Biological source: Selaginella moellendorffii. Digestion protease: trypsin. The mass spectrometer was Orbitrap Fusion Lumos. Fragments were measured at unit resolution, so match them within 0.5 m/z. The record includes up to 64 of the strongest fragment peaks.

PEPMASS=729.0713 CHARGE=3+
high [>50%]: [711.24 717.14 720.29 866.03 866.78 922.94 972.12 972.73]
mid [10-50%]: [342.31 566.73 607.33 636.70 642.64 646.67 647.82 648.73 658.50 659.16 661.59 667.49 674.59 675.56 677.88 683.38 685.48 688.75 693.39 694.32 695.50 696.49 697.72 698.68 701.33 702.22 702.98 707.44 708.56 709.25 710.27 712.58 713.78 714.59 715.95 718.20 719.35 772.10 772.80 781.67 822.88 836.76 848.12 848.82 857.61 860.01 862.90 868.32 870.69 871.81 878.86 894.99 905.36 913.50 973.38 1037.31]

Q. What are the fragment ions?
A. 342.31: b3 | 658.50: y11 2+ | 772.10: y13 2+ | 822.88: y14 2+ | 866.03: y15 2+ | 870.69: b8 | 871.81: b8 iso1 | 922.94: y16 2+ | 972.12: y17 2+

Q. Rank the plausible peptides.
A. LEVLSTARPQPDQYTVLVR (high, 98%)

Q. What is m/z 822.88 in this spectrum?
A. The annotation at m/z 822.88 is y14 2+, which stands for the last 14 residues (TARPQPDQYTVLVR), charge 2+.

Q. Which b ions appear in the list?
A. b3 and b8.

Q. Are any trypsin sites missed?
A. Count: 0.

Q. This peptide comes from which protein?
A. ERD4-related membrane protein (SELMODRAFT_156268, D8SKT7), residues 178 to 196; number of other genes with the same peptide: 1.